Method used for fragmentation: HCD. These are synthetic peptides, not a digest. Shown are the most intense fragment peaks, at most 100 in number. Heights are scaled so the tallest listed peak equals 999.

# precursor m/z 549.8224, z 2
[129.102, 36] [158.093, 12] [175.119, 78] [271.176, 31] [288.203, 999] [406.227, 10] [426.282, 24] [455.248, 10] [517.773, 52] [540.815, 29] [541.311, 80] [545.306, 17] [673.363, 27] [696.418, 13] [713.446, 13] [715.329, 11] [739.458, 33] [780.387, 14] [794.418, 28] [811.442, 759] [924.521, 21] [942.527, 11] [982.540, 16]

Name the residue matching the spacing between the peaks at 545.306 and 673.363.
Taking the difference yields 128.057, in agreement with glutamine (Q), residue mass 128.059.

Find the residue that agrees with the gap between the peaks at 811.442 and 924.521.
The gap comes to 113.079. The residue that fits is leucine or isoleucine (L/I), residue mass 113.084.

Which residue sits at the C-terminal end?
Arginine, R.

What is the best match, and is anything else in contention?
VGLRQAADLR
Estimated probability: 99%
Other contenders: none found

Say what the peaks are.
175.12	y1+ +R
288.20	y2+ +L
545.31	y5+ +AAD
673.36	y6+ +Q
426.28	b4+
696.42	b7+ +QAA
811.44	b8+ +D
406.23	b8++
924.52	b9+ +L
158.09	y1-NH3+
271.18	y2-NH3+
982.54	y9-NH3+
794.42	b8-NH3+
129.10	a2+
540.82	parent-H2O++
541.31	parent-NH3++

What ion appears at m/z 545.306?
The signal at m/z 545.306 corresponds to y5+, namely the last 5 residues (AADLR), charge 1+.